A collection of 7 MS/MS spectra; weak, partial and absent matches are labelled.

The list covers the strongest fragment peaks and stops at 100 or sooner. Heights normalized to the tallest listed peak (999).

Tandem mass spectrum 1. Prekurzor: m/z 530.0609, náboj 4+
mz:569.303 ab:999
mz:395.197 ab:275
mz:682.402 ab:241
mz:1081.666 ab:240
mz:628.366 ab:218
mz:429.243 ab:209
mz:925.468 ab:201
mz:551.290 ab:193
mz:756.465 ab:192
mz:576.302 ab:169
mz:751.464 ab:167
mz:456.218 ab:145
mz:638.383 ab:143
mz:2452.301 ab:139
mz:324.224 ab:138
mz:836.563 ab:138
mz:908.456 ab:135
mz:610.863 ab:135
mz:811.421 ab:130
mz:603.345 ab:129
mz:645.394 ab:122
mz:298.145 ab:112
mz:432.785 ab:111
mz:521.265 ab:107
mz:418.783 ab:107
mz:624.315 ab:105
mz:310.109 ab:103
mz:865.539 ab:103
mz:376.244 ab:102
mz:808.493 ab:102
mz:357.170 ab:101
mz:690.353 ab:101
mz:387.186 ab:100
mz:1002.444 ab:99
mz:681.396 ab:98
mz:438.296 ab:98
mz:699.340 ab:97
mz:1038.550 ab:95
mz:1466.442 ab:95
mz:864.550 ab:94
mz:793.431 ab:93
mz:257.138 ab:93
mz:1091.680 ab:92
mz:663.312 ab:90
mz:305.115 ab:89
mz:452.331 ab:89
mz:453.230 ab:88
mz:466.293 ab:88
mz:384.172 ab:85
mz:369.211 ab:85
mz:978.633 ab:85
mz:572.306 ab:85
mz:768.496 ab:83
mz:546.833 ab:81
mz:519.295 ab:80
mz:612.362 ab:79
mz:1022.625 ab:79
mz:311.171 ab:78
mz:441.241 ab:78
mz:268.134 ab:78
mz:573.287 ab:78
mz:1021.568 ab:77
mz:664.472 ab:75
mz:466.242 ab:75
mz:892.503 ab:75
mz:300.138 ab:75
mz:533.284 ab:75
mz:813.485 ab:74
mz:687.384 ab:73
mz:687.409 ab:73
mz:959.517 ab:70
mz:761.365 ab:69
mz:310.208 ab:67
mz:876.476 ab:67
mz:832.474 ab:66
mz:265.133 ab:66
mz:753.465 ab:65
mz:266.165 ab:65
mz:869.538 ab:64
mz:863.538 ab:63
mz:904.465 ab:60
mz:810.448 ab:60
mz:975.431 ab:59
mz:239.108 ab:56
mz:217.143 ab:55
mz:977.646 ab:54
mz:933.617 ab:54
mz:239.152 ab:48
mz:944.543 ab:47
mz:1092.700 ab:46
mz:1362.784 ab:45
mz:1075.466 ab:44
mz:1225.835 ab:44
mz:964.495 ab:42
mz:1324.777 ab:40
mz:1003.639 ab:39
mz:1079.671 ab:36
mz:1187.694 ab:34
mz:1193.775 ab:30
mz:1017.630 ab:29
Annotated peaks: {"456.218": "y_4", "569.303": "y_5", "811.421": "y_7", "925.468": "y_8", "1038.550": "y_9", "681.396": "y_12 2+", "628.366": "b_6", "756.465": "b_7", "1079.671": "b_10", "551.290": "y_5-H2O", "793.431": "y_7-H2O", "908.456": "y_8-NH3", "645.394": "b_12-NH3 2+", "324.224": "internal-PII", "638.383": "internal-PTTLKP"}
Peptide call: SKPTTLKPIILNEIIDGHK (prob. 90%)

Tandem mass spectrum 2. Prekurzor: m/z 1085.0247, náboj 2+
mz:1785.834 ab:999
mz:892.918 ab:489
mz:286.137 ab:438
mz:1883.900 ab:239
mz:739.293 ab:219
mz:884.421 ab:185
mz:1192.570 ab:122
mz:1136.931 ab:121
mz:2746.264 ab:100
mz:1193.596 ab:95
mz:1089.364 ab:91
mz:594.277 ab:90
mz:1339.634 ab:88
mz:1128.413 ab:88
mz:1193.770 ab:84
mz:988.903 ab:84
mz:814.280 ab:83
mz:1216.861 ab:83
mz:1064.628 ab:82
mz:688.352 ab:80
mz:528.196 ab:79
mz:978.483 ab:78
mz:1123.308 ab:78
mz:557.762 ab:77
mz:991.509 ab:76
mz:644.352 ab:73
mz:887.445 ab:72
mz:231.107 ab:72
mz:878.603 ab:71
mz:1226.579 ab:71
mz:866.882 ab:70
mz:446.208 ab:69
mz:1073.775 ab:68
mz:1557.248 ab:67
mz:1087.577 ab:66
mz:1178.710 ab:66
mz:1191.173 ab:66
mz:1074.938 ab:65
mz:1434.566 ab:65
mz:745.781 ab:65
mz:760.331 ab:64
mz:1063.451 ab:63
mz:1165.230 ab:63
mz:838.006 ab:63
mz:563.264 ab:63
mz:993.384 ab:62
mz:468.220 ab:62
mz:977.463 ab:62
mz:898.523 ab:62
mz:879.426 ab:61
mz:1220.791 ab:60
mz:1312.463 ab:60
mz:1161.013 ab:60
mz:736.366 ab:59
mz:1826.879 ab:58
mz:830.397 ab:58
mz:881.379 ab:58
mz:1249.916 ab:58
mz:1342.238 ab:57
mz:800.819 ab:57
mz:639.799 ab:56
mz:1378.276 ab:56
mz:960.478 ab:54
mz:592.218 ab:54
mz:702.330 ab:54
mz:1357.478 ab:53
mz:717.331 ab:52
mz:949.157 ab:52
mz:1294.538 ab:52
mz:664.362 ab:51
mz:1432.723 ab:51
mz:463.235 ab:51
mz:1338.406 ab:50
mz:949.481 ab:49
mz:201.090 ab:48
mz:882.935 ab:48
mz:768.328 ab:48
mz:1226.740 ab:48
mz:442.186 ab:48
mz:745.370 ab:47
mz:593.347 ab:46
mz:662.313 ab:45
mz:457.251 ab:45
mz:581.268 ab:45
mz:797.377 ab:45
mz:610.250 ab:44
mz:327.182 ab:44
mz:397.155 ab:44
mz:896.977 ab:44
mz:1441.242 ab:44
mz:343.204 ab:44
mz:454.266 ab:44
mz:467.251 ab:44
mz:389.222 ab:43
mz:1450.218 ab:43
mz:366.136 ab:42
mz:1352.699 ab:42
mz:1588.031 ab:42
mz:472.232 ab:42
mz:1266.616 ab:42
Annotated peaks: {"881.379": "y_8", "1192.570": "y_11", "1339.634": "y_12", "892.918": "y_17 2+", "1883.900": "y_18", "286.137": "b_3", "830.397": "b_9", "977.463": "b_10", "884.421": "y_17-NH3 2+"}
Peptide call: DAVVPSGGFFPTIGMLSC(+57.02)GEK (prob. 90%)

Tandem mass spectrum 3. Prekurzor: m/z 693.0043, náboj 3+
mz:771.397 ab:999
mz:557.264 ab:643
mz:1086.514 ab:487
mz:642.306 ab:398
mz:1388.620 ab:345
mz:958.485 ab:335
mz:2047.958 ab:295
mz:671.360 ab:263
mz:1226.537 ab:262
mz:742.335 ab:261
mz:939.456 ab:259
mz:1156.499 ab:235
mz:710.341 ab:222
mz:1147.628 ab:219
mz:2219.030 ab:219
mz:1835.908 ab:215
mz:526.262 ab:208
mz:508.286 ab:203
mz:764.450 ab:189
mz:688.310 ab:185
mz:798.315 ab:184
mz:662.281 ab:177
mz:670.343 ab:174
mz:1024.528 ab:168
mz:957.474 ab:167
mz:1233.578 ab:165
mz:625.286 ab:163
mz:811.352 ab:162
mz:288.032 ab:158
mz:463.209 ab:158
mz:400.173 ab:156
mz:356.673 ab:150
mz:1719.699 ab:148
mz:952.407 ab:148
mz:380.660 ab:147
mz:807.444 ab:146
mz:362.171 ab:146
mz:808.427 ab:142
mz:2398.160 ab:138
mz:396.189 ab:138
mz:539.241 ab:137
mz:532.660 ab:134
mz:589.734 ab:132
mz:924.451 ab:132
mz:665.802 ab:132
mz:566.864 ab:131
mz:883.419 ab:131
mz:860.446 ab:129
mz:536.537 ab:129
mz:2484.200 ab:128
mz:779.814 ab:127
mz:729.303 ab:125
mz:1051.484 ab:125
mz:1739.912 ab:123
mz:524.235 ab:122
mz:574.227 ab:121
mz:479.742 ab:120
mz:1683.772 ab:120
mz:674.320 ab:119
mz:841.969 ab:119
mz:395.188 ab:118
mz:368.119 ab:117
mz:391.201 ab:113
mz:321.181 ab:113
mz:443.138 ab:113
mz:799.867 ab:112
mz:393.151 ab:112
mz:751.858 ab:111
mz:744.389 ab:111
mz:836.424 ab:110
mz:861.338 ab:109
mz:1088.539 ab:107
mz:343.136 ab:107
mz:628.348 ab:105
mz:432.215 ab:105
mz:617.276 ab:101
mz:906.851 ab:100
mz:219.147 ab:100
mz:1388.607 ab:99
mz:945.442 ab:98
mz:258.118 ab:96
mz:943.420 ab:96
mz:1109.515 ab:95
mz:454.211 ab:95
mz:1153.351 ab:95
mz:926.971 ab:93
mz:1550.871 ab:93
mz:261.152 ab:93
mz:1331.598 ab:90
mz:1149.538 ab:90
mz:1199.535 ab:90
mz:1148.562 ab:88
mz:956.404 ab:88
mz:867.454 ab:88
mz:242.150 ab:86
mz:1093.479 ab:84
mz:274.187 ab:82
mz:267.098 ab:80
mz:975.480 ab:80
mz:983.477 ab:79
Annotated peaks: {"557.264": "y_5", "670.343": "y_6", "771.397": "y_7", "957.474": "y_8", "1086.514": "y_9", "1331.598": "y_11", "1388.620": "y_12", "860.446": "b_8", "939.456": "y_8-H2O", "1199.535": "y_10-H2O", "945.442": "y_16-NH3 2+"}
Peptide call: LGYLELGNMEWTISDHAK (prob. 90%)

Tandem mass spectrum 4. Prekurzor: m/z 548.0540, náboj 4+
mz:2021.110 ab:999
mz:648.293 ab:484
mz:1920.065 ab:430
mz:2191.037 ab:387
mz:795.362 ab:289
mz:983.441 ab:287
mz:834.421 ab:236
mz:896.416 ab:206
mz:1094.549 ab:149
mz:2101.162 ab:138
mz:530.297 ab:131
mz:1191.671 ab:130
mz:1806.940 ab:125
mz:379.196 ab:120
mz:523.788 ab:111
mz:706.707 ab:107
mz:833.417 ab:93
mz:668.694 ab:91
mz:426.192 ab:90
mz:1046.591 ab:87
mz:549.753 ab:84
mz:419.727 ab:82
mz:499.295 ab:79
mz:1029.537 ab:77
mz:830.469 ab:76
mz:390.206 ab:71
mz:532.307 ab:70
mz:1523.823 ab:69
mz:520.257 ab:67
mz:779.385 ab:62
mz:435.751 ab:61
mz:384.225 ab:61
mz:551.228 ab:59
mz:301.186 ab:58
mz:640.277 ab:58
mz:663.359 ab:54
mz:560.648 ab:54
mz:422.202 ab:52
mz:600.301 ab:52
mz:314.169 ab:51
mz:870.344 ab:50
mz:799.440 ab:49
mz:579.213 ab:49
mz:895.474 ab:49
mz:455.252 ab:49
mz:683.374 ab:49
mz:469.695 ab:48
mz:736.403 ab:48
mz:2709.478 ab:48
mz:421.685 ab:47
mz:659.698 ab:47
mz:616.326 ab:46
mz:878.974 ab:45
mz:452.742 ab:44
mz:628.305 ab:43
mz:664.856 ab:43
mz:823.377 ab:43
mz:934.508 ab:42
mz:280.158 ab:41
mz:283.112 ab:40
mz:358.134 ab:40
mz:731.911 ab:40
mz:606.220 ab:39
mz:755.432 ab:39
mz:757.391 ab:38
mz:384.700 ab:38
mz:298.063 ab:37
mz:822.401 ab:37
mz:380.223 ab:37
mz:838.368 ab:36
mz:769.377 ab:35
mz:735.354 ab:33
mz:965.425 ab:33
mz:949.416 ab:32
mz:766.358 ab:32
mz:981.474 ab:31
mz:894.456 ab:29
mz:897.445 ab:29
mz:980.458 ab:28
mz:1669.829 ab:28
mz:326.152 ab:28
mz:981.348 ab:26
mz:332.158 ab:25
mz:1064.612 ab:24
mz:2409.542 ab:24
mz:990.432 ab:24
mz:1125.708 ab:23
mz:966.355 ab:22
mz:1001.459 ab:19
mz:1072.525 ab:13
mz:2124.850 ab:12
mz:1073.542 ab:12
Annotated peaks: {"600.301": "y_6", "532.307": "y_10 2+", "1191.671": "y_11", "664.856": "y_12 2+", "1920.065": "y_17", "2021.110": "y_18", "530.297": "y_19 4+", "1046.591": "y_10-NH3", "523.788": "y_10-NH3 2+", "895.474": "y_16-NH3 2+", "2101.162": "y_19-NH3", "878.974": "b_16-NH3 2+", "499.295": "internal-TLQR"}
Peptide call: APTLQRPPHQPPLRPSSGPR (prob. 90%)

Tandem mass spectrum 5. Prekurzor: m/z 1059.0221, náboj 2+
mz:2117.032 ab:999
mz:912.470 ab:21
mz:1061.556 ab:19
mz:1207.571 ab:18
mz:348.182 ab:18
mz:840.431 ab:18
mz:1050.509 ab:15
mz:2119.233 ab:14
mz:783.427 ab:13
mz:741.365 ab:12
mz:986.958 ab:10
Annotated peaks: {"348.182": "y_3", "741.365": "b_6", "840.431": "b_7", "1050.509": "precursor-NH3 2+", "2117.032": "precursor"}
Peptide call: KFAQEHVAPLVSSMDENSK (prob. 60%); none of these (prob. 40%)

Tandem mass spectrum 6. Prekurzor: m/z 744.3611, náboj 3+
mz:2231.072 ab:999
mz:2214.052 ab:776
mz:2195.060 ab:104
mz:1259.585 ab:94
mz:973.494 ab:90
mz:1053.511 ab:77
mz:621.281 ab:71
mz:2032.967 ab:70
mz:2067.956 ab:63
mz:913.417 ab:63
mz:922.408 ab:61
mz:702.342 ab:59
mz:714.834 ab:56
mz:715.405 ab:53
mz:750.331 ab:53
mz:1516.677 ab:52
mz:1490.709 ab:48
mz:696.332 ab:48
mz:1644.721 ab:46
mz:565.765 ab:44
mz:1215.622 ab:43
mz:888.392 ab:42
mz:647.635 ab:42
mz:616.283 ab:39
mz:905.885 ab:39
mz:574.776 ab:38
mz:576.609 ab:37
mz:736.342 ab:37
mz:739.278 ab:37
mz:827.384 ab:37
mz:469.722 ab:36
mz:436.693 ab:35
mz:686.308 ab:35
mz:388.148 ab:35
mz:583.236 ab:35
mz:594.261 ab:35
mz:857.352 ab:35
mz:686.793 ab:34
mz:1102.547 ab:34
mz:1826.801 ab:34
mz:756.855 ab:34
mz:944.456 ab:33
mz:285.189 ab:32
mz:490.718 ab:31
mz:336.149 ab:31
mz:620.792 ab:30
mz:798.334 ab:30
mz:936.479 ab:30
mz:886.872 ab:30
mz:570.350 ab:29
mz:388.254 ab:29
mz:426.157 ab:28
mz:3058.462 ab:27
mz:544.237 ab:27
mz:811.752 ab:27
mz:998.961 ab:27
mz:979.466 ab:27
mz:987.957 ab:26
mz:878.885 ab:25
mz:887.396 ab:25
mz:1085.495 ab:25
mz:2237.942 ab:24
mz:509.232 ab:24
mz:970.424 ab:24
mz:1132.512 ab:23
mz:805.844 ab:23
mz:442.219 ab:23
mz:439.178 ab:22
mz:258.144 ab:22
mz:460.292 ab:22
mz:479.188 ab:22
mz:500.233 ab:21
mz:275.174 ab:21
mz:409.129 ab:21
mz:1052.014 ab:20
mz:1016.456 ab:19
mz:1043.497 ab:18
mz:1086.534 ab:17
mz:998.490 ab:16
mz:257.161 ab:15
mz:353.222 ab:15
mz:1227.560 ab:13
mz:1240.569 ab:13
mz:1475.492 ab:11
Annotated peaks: {"275.174": "y_2", "388.254": "y_3", "715.405": "y_6", "973.494": "y_8", "1102.547": "y_9", "1215.622": "y_10", "1052.014": "y_17 2+", "888.392": "b_7", "1016.456": "b_8", "1516.677": "b_12", "1644.721": "b_13", "922.408": "b_15 2+", "257.161": "y_2-H2O", "258.144": "y_2-NH3", "1085.495": "y_9-NH3", "1043.497": "y_17-NH3 2+", "426.157": "b_4-H2O", "583.236": "b_5-NH3", "1240.569": "b_10-H2O", "620.792": "b_10-H2O 2+", "621.281": "b_10-NH3 2+", "750.331": "b_12-NH3 2+", "1826.801": "b_15-NH3", "913.417": "b_15-H2O 2+", "2067.956": "b_17-NH3", "2231.072": "precursor", "500.233": "internal-QLEE"}
Peptide call: QAEDRC(+57.02)KQLEEEQQALQK (prob. 99%)

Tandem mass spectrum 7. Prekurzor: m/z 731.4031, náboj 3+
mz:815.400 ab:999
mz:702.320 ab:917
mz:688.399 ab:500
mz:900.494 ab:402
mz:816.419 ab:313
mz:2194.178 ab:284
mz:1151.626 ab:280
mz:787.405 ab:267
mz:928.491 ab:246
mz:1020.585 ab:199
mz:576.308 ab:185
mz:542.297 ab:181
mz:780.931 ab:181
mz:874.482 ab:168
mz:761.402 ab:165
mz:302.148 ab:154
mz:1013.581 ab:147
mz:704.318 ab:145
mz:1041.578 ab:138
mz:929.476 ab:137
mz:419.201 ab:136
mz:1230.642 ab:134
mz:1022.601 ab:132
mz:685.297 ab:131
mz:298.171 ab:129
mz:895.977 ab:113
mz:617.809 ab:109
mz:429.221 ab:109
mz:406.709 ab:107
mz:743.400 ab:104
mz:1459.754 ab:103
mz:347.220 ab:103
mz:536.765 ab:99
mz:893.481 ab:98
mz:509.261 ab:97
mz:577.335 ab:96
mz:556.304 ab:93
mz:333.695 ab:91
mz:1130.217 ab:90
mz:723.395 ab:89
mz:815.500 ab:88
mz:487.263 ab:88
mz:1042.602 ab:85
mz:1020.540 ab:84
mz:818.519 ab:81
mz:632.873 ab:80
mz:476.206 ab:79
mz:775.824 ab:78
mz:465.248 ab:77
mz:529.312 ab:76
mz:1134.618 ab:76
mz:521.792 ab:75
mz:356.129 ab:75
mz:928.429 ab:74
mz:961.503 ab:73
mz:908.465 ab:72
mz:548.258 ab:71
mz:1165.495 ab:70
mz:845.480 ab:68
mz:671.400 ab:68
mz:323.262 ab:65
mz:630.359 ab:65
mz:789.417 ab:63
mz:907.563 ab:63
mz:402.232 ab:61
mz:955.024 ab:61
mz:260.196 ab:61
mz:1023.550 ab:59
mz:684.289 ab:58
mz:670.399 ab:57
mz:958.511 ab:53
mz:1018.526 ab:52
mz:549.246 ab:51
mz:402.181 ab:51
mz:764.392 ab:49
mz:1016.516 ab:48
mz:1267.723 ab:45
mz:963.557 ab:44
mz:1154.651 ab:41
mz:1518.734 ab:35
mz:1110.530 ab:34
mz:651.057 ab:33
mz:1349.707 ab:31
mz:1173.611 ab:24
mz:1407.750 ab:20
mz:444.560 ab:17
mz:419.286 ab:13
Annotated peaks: {"260.196": "y_2", "688.399": "y_6", "963.557": "y_8", "1020.585": "y_9", "1151.626": "y_10", "576.308": "y_10 2+", "632.873": "y_11 2+", "1018.526": "y_18 2+", "419.201": "b_3", "702.320": "b_6", "815.400": "b_7", "928.491": "b_8", "1041.578": "b_9", "1023.550": "b_18 2+", "670.399": "y_6-H2O", "1134.618": "y_10-NH3", "402.181": "b_3-NH3", "685.297": "b_6-NH3", "958.511": "b_17-NH3 2+", "787.405": "a_7", "900.494": "a_8", "542.297": "internal-PTVML"}
Peptide call: RFDEPGLILMGFKPTVMLK (prob. 99%)

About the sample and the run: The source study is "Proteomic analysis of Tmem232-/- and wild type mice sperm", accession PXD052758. Derived from Mus musculus. Enzymatic digestion was performed using trypsin. Data acquired on timsTOF Pro. The software merged each recognised isotope cluster into one peak at charge 1.